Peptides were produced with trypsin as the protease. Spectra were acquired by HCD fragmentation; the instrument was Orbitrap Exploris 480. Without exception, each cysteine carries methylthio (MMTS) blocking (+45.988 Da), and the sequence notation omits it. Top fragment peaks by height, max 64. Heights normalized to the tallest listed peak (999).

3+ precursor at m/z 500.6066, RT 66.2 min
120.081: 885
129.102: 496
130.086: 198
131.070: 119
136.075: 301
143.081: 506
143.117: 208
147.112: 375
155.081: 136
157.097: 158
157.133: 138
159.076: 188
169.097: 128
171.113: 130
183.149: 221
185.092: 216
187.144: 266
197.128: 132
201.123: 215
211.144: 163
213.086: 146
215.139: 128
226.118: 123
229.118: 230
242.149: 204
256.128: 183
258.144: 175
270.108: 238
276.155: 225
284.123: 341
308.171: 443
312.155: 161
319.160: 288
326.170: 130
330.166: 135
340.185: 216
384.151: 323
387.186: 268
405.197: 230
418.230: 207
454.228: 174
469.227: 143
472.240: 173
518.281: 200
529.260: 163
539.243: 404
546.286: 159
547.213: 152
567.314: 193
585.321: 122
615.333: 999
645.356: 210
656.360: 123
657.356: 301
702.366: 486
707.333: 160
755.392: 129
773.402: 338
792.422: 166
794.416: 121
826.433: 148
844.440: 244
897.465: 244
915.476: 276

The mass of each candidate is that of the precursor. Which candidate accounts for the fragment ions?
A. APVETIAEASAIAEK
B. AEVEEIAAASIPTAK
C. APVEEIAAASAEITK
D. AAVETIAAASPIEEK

Best fit: D

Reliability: probable
Matched peaks:
* 615.333 = y5
* 143.081 = b2
* 129.102 = y1-H2O
* 702.366 = y6
* 308.171 = y5++
* 147.112 = y1
* 773.402 = y7
* 915.476 = y9
* 387.186 = y3-H2O
* 187.144 = internal TI-CO
* 897.465 = y9-H2O
* 844.440 = y8
* 229.118 = internal VE
* 405.197 = y3
* 276.155 = y2
* 183.149 = internal PI-CO
* 340.185 = internal PIE
* 185.092 = internal SP
* 201.123 = internal VE-CO
* 143.117 = internal AV-CO
* 242.149 = b3
* 518.281 = y4
* 130.086 = y1-NH3
* 567.314 = b6-H2O
* 159.076 = internal AS
* 256.128 = internal ASP
* 258.144 = y2-H2O
* 454.228 = b5-H2O
* 472.240 = b5
* 211.144 = internal PI
* 312.155 = internal VET-H2O
* 157.097 = internal SP-CO
* 826.433 = y8-H2O
* 469.227 = internal PIEE
* 330.166 = internal VET
* 197.128 = internal TI-H2O
* 171.113 = internal AV
* 755.392 = y7-H2O
* 215.139 = internal TI
* 656.360 = b7
* 585.321 = b6